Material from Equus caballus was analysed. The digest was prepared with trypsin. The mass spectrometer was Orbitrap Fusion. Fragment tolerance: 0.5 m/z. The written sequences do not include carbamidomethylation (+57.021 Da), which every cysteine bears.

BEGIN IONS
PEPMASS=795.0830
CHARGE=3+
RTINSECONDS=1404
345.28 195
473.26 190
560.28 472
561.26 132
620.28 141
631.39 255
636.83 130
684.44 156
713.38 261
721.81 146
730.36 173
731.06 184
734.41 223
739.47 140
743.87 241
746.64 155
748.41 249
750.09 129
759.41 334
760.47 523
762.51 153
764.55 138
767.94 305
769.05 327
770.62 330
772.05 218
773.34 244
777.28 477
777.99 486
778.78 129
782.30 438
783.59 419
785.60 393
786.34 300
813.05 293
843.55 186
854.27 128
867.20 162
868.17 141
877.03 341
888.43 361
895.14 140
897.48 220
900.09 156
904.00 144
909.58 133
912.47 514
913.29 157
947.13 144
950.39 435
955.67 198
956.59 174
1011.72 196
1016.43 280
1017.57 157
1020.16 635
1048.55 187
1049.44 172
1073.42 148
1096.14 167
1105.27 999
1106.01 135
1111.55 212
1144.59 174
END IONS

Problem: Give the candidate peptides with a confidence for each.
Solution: KEQAQLAQTLQQQEQASQGLR, probability 99%

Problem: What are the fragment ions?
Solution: b20²⁺ at 1105.27, b18²⁺ at 1020.16, b16²⁺ at 912.47, y5 at 560.28, y8 at 888.43, b15²⁺ at 877.03, y7 at 759.41, b14²⁺ at 813.05, y9 at 1016.43, y6 at 631.39, b13²⁺ at 748.41, y13²⁺ at 743.87, b8 at 897.48, b10 at 1111.55, y3 at 345.28, y4 at 473.26, b19²⁺ at 1048.55, y15²⁺ at 843.55, y10 at 1144.59, b20-H2O²⁺ at 1096.14, y9 isotope at 1017.57, b12²⁺ or y12-H2O²⁺ at 684.44, y16²⁺ at 900.09, b17-H2O²⁺ at 947.13, b11²⁺ at 620.28, b13-H2O²⁺ at 739.47, y5 isotope at 561.26, y11²⁺ at 636.83